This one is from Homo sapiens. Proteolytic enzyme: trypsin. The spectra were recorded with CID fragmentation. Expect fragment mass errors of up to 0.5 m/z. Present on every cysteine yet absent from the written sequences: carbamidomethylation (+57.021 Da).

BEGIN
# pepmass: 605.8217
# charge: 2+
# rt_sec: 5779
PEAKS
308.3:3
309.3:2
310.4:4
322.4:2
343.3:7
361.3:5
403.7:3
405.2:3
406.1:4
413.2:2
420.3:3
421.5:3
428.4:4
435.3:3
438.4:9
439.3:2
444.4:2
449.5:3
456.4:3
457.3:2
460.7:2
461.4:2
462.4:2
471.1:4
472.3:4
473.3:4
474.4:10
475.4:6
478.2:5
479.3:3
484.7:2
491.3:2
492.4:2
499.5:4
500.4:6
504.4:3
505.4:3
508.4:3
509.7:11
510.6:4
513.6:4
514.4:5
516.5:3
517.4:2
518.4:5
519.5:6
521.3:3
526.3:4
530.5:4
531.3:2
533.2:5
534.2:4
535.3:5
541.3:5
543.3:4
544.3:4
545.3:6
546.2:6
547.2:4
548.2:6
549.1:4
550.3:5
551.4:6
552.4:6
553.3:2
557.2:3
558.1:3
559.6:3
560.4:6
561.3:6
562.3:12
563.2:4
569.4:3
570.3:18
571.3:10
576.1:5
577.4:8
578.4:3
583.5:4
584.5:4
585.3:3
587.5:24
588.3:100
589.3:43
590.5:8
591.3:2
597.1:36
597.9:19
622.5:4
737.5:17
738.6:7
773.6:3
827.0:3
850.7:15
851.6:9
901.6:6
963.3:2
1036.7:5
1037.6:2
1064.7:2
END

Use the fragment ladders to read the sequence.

The precursor ion at m/z 605.8217 carries charge 2+, so its neutral mass is 1209.629 Da.

y ions: C-terminus first, starting mass water plus a proton (19.018):
y(n) 438.4: +419.4 = residues not identified by this step
y(n) 551.4: +113.0 = L/I
y(n) 622.5: +71.1 = A
y(n) 737.5: +115.0 = D
y(n) 850.7: +113.2 = L/I
MH+ minus the last y ion: 359.9 = residues not identified by this step

The b series goes from the N-terminus, and its starting value is a proton (1.007):
b(n) 361.3: +360.3 = residues not identified by this step
b(n) 474.4: +113.1 = L/I
b(n) 901.6: +427.2 = residues not identified by this step
b(n) 1064.7: +163.1 = Y
Last b ion to whole peptide (MH+, less water): 127.9 = K/Q

From b 901.6, y 438.4 and the neutral mass: 128.4 = K/Q

Putting the steps together: <360.3>LDAL(K/Q)Y(K/Q). This is not a full sequence. I and L are not distinguished.

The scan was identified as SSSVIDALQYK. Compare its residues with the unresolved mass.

360.3 Da is SSSV, whose residues add up to 360.164.
Its calculated mass is 1209.624 Da, and the precursor gives 1209.629.

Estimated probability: 0.99
Fragment annotation:
mz,ion
438.4,y3
551.4,y4
622.5,y5
737.5,y6
850.7,y7
562.3,y10^2
361.3,b4
474.4,b5
901.6,b9
1064.7,b10
420.3,y3-H2O
343.3,b4-H2O
456.4,b5-H2O
597.1,precursor-H2O^2
439.3,y3 M+1
738.6,y6 M+1
851.6,y7 M+1